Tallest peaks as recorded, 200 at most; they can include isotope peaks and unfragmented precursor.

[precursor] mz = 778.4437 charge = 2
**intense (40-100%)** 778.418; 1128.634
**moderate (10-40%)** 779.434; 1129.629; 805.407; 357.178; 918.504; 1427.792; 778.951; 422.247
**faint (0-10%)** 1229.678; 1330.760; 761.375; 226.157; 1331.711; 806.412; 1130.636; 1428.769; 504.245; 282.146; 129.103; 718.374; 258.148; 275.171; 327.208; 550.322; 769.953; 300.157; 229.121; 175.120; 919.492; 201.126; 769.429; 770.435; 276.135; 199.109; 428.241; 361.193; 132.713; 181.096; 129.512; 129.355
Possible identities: {"KPTTPIISGGMNALR": "90%"}
Modifications: none
Formula: C67H118N20O20S
Calculated monoisotopic mass: 1554.8552 Da
Explained intensity: 41%
Observed mass: 1554.873 Da
Specificity: one end was not made by the enzyme
Annotation:
y11	1128.634
y11 M+1	1129.629
y8	805.407
y9	918.504
y14	1427.792
y12	1229.678
b2	226.157
y8 M+1	806.412
y11 M+2	1130.636
PTT-H2O internal	282.146
y7	718.374
ISG internal	258.148
b3	327.208
PTT internal	300.157
y1	175.120
IS internal	201.126
prec-H2O++	769.429
PT internal	199.109

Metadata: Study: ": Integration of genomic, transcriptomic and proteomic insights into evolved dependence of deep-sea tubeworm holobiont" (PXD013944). The digest was prepared with trypsin. Source instrument: LTQ Orbitrap.